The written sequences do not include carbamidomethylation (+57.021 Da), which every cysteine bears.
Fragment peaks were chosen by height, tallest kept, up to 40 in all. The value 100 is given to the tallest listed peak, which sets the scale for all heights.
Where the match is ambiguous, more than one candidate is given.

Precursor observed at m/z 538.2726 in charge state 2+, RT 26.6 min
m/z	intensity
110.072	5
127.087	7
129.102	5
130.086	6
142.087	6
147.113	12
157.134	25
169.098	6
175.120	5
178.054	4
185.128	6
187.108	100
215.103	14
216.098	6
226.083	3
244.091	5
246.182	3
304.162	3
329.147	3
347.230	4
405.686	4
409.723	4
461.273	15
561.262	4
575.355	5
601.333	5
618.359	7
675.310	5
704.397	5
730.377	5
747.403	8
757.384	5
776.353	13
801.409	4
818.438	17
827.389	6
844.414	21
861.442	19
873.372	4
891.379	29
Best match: DVNER(cit)NTVK
How sure: good, 90%
Other contenders: none
Mods: citrullination on R5; Share of listed intensity explained: 59%; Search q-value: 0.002; Source protein: Signal transducer and activator of transcription 1-alpha/beta (STAT1, P42224); Organism: Homo sapiens; Observed mass: 1074.531 Da; Stretches of unproven order: D1-V2
Fragment ions: y1-H2O = 129.102; y1-NH3 = 130.086; y1 = 147.113; a2 = 187.108; b2 = 215.103; NT internal = 216.098; NE-H2O internal = 226.083; NE internal = 244.091; y2 = 246.182; b3 = 329.147; y3 = 347.230; y4 = 461.273; y5-NH3 = 601.333; y5 = 618.359; y6-NH3 = 730.377; y6 = 747.403; y7-NH3 = 844.414; y7 = 861.442

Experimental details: Digest: trypsin. Instrument and fragmentation method: Q Exactive, HCD.